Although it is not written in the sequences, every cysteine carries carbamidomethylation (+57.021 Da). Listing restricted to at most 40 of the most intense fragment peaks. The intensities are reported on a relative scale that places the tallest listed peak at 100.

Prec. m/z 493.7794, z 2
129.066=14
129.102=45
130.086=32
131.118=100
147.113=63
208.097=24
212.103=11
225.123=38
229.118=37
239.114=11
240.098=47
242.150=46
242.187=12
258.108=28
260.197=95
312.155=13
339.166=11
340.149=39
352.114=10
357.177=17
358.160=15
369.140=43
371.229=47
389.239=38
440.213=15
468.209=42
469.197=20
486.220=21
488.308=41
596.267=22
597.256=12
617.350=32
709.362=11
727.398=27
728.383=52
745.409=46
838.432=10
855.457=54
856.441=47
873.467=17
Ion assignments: 129.102 y1-H2O; 130.086 y1-NH3; 147.113 y1; 225.123 b2-NH3; 229.118 internal-EV; 240.098 internal-QE-H2O; 242.150 b2; 242.187 y2-H2O; 258.108 internal-QE; 260.197 y2; 339.166 internal-QEV-H2O; 340.149 internal-EVE-H2O; 357.177 internal-QEV; 358.160 internal-EVE; 371.229 y3-H2O; 389.239 y3; 486.220 internal-QEVE; 488.308 y4; 617.350 y5; 727.398 y6-H2O; 728.383 y6-NH3; 745.409 y6; 855.457 y7-H2O; 856.441 y7-NH3; 873.467 y7
Ranking: {"IQQEVELK": "50%", "IQQEVEIK": "50%"}
Neutral mass: 985.544 Da

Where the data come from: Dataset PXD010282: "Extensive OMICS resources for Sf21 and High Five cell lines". The study's record names Spodoptera frugiperda and Trichoplusia ni. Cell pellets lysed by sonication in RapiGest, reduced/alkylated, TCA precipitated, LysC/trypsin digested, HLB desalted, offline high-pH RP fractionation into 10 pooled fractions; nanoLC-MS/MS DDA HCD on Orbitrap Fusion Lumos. Sample details: strain: Sf21; material: cells; extract: tryptic peptides, high pH reversed-phase prefractionated; method: MaxQuant Andromeda peak list, HCD FTMS. The proteins were cleaved with trypsin. The software merged each recognised isotope cluster into one peak at charge 1.